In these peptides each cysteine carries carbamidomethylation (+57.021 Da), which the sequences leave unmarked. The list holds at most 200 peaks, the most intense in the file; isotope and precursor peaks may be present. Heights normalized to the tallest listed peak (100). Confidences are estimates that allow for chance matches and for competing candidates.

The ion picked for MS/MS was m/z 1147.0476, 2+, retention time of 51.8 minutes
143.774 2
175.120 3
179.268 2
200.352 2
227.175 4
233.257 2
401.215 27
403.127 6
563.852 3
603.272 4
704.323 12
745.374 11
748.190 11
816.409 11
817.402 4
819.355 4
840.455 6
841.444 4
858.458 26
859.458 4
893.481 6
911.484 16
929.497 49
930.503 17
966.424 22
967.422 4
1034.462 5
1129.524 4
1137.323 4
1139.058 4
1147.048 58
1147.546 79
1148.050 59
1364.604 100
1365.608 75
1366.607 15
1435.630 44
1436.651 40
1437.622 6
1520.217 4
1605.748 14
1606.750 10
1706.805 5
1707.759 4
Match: ILADSSTGLAPDSVFDTSDPER
Conf.: 99%
Elemental formula: C97H153N25O39
Error: +2.1 ppm
Cleavages seen: 12 of 21
Protein match: Ankyrin repeat and SOCS box protein 10 (ASB10, Q8WXI3)
Protein positions: 73-94
Protein's organism: Homo sapiens
Precursor neutral mass: 2292.081 Da
Residues whose order the peaks leave open: A3-S6, P11-V14, S18-D19, P20-E21
Peaks accounted for: 175.120 y1, 227.175 b2, 401.215 y3, 603.272 y5, 704.323 y6, 745.374 b8, 819.355 y7, 840.455 b9-H2O, 858.458 b9, 859.458 b9 M+1, 911.484 b10-H2O, 929.497 b10, 930.503 b10 M+1, 966.424 y8, 967.422 y8 M+1, 1147.048 p++, 1147.546 p++ M+1, 1148.050 p++ M+2, 1364.604 y12, 1365.608 y12 M+1, 1366.607 y12 M+2, 1435.630 y13, 1605.748 y15, 1606.750 y15 M+1, 1706.805 y16

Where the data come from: Organism: Homo sapiens. Proteolysis was carried out with trypsin. The data were collected using HCD fragmentation.